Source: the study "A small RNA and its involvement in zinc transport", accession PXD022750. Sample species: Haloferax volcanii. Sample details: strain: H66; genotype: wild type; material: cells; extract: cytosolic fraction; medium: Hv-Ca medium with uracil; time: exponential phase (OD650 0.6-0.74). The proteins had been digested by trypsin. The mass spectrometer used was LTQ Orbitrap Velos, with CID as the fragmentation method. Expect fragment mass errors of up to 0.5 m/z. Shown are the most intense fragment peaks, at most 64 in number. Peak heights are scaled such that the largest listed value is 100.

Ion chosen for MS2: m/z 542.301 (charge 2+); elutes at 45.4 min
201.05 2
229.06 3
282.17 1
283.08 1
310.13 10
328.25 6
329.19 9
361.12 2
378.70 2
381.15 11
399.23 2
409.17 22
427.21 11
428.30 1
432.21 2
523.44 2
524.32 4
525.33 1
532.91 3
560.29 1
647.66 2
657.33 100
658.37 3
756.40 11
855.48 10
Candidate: EVVVPQAWR, high
Modifications: none; Theoretical neutral mass: 1082.5873 Da; Explained intensity: 89%; Bond coverage: 5 of 8; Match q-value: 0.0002; Neutral mass: 1082.587 Da; Order taken from the database: E1-V2, A7-R9
Labelled peaks: {"432.21": "y3", "657.33": "y5", "329.19": "y5++", "756.40": "y6", "378.70": "y6++", "855.48": "y7", "229.06": "b2", "328.25": "b3", "427.21": "b4", "524.32": "b5", "310.13": "b3-H2O", "409.17": "b4-H2O", "399.23": "a4", "428.30": "b4 isotope", "525.33": "b5 isotope", "658.37": "y5 isotope"}